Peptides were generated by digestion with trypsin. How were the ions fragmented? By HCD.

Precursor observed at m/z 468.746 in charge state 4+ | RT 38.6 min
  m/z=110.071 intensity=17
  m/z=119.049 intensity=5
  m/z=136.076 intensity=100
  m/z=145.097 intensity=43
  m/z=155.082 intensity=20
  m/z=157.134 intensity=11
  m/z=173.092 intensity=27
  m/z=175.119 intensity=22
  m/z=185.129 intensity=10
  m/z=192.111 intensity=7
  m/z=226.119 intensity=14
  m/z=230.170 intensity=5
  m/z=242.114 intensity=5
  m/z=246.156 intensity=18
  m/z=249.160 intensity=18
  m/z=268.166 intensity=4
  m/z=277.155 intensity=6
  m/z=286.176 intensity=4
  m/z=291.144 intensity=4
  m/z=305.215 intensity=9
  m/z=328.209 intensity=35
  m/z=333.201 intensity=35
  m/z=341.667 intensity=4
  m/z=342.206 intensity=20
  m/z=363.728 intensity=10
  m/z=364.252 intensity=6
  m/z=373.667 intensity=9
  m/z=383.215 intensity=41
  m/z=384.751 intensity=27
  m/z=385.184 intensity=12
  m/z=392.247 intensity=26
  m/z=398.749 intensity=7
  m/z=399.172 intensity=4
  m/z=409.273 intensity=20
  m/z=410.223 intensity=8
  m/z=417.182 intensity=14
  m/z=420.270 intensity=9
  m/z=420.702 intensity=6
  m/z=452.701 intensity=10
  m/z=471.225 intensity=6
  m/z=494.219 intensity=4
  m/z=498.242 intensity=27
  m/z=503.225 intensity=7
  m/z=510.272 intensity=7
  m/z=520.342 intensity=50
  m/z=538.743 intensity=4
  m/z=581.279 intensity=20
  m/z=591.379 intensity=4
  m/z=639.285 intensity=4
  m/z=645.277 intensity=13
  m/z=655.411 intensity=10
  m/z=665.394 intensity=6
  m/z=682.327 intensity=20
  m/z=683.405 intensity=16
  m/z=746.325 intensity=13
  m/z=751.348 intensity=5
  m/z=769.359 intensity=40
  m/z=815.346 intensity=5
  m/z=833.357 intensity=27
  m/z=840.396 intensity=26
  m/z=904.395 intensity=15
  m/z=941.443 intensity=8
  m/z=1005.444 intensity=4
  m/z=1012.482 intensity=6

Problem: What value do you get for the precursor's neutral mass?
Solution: The expression (m/z − 1.00728) × 4 evaluates to 1870.955 Da.

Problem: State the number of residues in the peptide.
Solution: Length: 14 residues.

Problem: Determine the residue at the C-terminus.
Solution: Arginine, R.

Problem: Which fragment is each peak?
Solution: y1 +R at 175.119 | y2 +A at 246.156 | y3 +H at 383.215 | y3(2+) at 192.111 | y4 +D at 498.242 | y5 +M(ox) at 645.277 | y6 +T at 746.325 | y6(2+) at 373.667 | y7 +S at 833.357 | y7(2+) at 417.182 | y8 +A at 904.395 | y8(2+) at 452.701 | y9 +T at 1005.444 | y9(2+) at 503.225 | y10(2+) +A at 538.743 | b2 +SK(tmtpro) at 520.342 | b3 +Y at 683.405 | b3(2+) at 342.206 | b4(2+) +L at 398.749 | y5-CH4SO at 581.279 | y6-CH4SO at 682.327 | y6-CH4SO(2+) at 341.667 | y7-CH4SO at 769.359 | y7-H2O at 815.346 | y7-CH4SO(2+) at 385.184 | y8-CH4SO at 840.396 | y8-CH4SO(2+) at 420.702 | y9-CH4SO at 941.443 | y9-CH4SO(2+) at 471.225 | y9-H2O(2+) at 494.219 | y10-CH4SO at 1012.482 | b3-H2O at 665.394 | b3-H2O(2+) at 333.201 | a3 at 655.411 | int AT-CO at 145.097 | int AT-H2O at 155.082 | int LA-CO at 157.134 | int AT at 173.092 | int LA at 185.129 | int YL-CO at 249.160 | int LAT-H2O at 268.166 | int YL at 277.155 | int LAT at 286.176 | imm H at 110.071 | imm Y at 136.076 | tag ion at 305.215

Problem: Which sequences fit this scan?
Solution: SK(tmtpro)YLATASTM(ox)DHAR - secure